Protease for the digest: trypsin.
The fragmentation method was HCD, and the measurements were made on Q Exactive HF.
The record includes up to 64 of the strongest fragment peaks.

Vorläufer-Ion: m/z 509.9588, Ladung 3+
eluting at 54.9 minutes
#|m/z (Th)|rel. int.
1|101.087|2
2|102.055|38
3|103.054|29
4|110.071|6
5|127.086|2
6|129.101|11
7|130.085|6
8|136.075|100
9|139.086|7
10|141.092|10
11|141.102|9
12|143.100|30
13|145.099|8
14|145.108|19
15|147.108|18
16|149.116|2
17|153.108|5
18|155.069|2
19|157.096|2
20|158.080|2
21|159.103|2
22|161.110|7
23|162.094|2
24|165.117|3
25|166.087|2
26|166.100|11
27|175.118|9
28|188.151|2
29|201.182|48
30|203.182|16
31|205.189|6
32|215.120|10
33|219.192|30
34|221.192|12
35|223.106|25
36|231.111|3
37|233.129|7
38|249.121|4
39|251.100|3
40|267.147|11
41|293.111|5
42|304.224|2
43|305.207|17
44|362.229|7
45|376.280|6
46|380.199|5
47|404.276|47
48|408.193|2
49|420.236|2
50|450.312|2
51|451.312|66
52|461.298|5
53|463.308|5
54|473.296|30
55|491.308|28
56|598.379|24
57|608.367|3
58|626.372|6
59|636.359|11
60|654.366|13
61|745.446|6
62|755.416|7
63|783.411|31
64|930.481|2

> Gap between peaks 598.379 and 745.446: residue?
Here the gap is 147.067, a match for phenylalanine (F) with its residue mass of 147.068.

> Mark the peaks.
451.31 -> y1; 598.38 -> y2; 745.45 -> y3; 404.28 -> b1; 491.31 -> b2; 654.37 -> b3; 783.41 -> b4; 930.48 -> b5; 473.30 -> b2-H2O; 636.36 -> b3-H2O; 376.28 -> a1; 463.31 -> a2; 626.37 -> a3; 755.42 -> a4; 223.11 -> int. SY-CO; 251.10 -> int. SY; 293.11 -> int. YE; 102.06 -> immonium E; 136.08 -> immonium Y; 305.21 -> tag ion

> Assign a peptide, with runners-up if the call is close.
(+304.21)-VSYEFFK(+304.21)
Match probability: 0.99
Alternative assignments: none

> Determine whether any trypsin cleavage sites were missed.
No missed sites.

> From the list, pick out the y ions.
y1, y2 and y3.

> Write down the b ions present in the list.
b1, b2, b3, b4 and b5.